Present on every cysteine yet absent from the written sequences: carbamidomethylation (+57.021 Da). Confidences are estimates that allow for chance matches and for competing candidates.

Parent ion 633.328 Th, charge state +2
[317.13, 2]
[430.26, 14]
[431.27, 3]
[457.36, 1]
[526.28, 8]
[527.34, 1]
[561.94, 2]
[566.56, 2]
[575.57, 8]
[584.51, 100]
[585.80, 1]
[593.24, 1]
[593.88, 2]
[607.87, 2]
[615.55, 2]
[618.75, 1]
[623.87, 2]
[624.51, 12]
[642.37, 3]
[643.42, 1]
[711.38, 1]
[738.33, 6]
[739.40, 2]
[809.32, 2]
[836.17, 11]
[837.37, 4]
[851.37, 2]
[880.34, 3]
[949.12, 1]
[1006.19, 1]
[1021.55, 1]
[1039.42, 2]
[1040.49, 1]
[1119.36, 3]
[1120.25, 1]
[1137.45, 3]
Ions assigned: 317.13 [y3 +GLK], 430.26 [y4 +L], 642.37 [y6 +PD], 880.34 [y8 +AS[+79.9663]], 1137.45 [y11 +GSL], 836.17 [b8], 711.38 [y7-H3PO4], 1039.42 [y11-H3PO4], 526.28 [b6-H3PO4], 738.33 [b8-H3PO4], 851.37 [b9-H3PO4], 1021.55 [b11-H3PO4], 584.51 [parent-H3PO4^2], 624.51 [parent-H2O^2], 431.27 [y4 M+1], 643.42 [y6 M+1], 739.40 [b8-H3PO4 M+1], 837.37 [b8 M+1], 1040.49 [y11-H3PO4 M+1]
Best match: KGSLAS[+79.9663]PDLGLK (0.99)
Chemical formula: C52H93N14O20P; Backbone bonds with an ion: 5 of 11; Observed mass: 1264.641 Da

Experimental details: Origin (species): Mus musculus. Recorded for this sample: run type: fraction series; material: testis; extract: phosphopeptides, SCX-IMAC enrichment; fraction: 10. Proteolysis was carried out with trypsin. Fragmentation by CID; spectra measured on LTQ Orbitrap. Fragment tolerance: 0.5 m/z.